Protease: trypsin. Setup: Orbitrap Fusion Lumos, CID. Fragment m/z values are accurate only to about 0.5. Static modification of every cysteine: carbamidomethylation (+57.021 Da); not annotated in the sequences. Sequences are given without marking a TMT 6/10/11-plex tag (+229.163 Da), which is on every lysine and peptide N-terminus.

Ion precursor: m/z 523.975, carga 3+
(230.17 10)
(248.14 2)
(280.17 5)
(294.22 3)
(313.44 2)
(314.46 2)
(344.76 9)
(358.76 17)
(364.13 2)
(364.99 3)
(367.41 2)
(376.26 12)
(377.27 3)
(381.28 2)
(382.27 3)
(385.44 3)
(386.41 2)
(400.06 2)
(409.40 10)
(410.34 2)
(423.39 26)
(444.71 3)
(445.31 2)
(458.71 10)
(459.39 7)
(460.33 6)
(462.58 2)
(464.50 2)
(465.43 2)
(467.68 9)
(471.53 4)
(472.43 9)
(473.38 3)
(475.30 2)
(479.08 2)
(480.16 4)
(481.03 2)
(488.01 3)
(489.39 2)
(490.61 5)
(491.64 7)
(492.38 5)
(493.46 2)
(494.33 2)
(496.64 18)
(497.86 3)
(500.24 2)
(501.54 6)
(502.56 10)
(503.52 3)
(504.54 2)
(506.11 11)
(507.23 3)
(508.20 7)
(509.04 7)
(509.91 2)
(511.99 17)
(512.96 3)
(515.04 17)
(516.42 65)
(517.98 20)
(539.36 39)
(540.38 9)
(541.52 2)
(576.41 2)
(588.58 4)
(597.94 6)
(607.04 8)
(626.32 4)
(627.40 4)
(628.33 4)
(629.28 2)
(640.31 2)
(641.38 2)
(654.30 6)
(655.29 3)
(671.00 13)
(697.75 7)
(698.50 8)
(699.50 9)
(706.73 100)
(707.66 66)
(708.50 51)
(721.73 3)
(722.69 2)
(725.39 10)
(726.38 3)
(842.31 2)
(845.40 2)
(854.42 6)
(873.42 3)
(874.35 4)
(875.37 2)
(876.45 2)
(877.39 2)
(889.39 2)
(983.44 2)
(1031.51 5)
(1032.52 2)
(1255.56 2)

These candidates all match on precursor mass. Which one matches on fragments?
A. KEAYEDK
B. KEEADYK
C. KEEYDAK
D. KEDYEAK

B, that is, KEEADYK.

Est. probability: 0.99
Peak annotations:
| m/z | ion |
|---|---|
| 358.76 | b2++ |
| 376.26 | y1 |
| 377.27 | y1 isotope |
| 423.39 | b3++ |
| 458.71 | b4++ |
| 492.38 | y6++ |
| 516.42 | b5++ |
| 517.98 | p-H2O+++ |
| 539.36 | y2 |
| 540.38 | y2 isotope |
| 597.94 | b6++ |
| 654.30 | y3 |
| 655.29 | y3 isotope |
| 698.50 | b2-H2O |
| 699.50 | b2-NH3 |
| 725.39 | y4 |
| 726.38 | y4 isotope |
| 854.42 | y5 |
| 983.44 | y6 |
| 1031.51 | b5 |
| 1032.52 | b5 isotope |